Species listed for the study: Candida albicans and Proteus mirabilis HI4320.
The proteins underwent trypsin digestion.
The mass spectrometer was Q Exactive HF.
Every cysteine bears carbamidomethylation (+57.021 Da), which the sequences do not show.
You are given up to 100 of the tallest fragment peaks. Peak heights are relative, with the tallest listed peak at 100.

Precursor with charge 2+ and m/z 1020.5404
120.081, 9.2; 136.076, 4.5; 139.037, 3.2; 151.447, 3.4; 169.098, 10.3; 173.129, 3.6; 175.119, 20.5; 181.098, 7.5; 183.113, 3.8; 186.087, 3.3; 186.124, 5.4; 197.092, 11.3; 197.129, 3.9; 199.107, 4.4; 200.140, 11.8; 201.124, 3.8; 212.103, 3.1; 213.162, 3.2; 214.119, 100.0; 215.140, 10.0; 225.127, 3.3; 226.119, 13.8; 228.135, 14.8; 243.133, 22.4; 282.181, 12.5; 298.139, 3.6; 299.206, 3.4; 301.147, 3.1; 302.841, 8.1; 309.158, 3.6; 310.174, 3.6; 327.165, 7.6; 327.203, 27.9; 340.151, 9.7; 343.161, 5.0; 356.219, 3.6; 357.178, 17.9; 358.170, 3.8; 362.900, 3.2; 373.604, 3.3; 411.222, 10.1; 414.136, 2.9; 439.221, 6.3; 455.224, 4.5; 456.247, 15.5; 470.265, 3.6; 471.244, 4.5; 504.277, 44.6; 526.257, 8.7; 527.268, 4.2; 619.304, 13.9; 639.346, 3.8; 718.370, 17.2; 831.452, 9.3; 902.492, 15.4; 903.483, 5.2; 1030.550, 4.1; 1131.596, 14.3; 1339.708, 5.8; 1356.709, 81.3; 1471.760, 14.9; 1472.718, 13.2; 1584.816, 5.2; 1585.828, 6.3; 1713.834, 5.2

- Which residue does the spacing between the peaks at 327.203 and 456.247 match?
  Spacing 129.044 -> glutamate (E), residue mass 129.043.

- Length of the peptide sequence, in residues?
  18 residues long.

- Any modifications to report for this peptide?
  No, nothing to report.

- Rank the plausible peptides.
  - VNIELDPQTQAIVDTVER | 90%

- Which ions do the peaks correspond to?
  int. TV-CO at 173.13, y1+ at 175.12, int. TV-H2O at 183.11, a2+ at 186.12, b2-NH3+ at 197.09, int. NI-CO at 200.14, int. TV at 201.12, b2+ at 214.12, int. IE-CO at 215.14, int. PQ at 226.12, int. NI at 228.14, int. IE at 243.13, a3+ at 299.21, int. TQA at 301.15, b3-NH3+ at 310.17, int. PQT at 327.17, b3+ at 327.20, int. IEL at 356.22, int. NIE at 357.18, int. QTQ at 358.17, b4-NH3+ at 439.22, int. PQTQ at 455.22, b4+ at 456.25, int. IELD at 471.24, y4+ at 504.28, int. PQTQA at 526.26, y5+ at 619.30, int. PQTQAI at 639.35, y6+ at 718.37, y7+ at 831.45, y8+ at 902.49, y9+ at 1030.55, y10+ at 1131.60, y12+ at 1356.71, y14+ at 1584.82, y14+ M+1 at 1585.83

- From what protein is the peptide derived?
  Riboflavin synthase (ribE, B4EWN3, Proteus mirabilis), residues 180 to 197.

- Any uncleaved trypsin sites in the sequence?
  Zero missed sites.

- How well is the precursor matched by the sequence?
  Since the calculated m/z is 1020.5340, the error works out to +6.2 ppm.

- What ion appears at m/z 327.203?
  It is b3+ at m/z 327.203: the first 3 residues (VNI), charge 1+.